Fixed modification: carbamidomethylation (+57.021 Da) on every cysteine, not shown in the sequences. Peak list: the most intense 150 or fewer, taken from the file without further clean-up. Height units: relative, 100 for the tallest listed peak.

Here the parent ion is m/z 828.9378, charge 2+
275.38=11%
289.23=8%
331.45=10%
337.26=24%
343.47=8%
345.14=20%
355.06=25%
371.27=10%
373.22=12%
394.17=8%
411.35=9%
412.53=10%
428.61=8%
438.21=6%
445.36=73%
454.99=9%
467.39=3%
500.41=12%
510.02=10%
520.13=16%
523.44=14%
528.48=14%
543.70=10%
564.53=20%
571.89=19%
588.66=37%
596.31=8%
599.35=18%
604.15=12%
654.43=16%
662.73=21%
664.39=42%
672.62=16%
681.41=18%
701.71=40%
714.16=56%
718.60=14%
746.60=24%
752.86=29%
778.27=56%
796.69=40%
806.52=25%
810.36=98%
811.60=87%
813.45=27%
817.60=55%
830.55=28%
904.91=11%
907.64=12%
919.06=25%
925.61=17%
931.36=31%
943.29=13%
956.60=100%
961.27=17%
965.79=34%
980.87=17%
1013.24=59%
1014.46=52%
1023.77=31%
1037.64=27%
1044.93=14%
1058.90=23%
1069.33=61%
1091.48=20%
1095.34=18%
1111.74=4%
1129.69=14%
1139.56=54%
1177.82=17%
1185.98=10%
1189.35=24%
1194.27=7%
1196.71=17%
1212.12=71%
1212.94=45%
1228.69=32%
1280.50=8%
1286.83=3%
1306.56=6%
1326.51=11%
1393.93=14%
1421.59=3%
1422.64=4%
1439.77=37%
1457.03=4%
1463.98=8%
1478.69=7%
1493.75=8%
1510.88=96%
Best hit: AEVEVADELLE[Methyl]NLAK
Reliability: fairly high, 90%
Could also be: none
Calculated monoisotopic mass: 1655.8618 Da | Explained intensity: 28% | Bonds covered: 11 of 14 | Protein's organism: Homo sapiens | Measured neutral mass: 1655.861 Da | Order taken from the database: A1-E2, V3-E4, E8-L9
Matched peaks: 331.45 = y3, 411.35 = b4-H2O, 445.36 = y4, 500.41 = a5, 528.48 = b5, 588.66 = y5, 599.35 = b6, 701.71 = y6, 714.16 = b7, 925.61 = y8-H2O, 956.60 = b9, 1058.90 = y9, 1111.74 = y10-H2O, 1129.69 = y10, 1228.69 = y11, 1421.59 = b13-H2O, 1422.64 = b13-NH3, 1439.77 = b13, 1457.03 = y13, 1493.75 = b14-NH3, 1510.88 = b14

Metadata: Derived from Homo sapiens. Conditions of this sample: strain: MCF-7; material: cells; extract: immunoprecipitate, in-gel trypsin digest. Digestion of the proteins employed trypsin. Fragment masses are of low resolution, good to about 0.5 m/z.